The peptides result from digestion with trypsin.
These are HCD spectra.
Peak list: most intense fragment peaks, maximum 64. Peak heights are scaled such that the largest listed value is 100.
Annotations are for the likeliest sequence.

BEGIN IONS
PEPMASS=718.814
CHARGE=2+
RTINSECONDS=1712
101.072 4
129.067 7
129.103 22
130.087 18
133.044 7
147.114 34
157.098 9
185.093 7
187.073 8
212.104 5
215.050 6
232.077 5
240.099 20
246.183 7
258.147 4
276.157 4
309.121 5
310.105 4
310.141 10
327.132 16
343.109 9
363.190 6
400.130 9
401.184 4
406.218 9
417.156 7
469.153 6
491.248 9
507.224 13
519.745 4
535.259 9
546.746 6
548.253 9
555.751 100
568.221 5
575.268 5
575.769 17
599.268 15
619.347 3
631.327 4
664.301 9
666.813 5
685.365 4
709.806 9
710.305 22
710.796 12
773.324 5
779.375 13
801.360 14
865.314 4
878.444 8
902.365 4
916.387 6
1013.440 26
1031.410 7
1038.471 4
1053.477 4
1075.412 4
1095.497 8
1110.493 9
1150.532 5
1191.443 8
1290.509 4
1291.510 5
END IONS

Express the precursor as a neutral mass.
1435.613 Da. Working: subtract the proton mass 1.00728 from the m/z, then multiply by 2.

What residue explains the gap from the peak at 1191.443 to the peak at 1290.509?
The residue mass of valine (V) is 99.068, which matches the gap of 99.066.

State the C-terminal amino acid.
That is lysine (K).

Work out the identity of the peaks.
101.072 imm Q | 129.103 y1-H2O | 130.087 y1-NH3 | 133.044 imm C(cam) | 147.114 y1 | 157.098 internal SP-CO | 185.093 internal SP | 212.104 a2 | 240.099 b2 | 246.183 y2 | 309.121 b3-H2O | 310.105 b3-NH3 | 310.141 internal PPD | 327.132 b3 | 401.184 y6++ | 406.218 y3 | 507.224 y8++ | 535.259 y4 | 546.746 y9-H2O++ | 555.751 y9++ | 599.268 y10++ | 664.301 y5 | 709.806 parent-H2O++ | 710.305 parent-NH3++ | 773.324 b7 | 801.360 y6 | 902.365 b8 | 916.387 y7 | 1013.440 y8 | 1031.410 b9 | 1110.493 y9 | 1191.443 b10 | 1290.509 b11 | 1291.510 b11 13C

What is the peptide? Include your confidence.
[-17.0265]-QQSPPDHEEC[+57.0215]VK (firm)

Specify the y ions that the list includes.
y1, y2, y3, y4, y5, y6, y7, y8, y9 and y10.

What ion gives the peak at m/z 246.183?
The signal at m/z 246.183 corresponds to y2, namely the last 2 residues (VK), charge 1+.

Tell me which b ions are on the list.
b2, b3, b7, b8, b9, b10 and b11.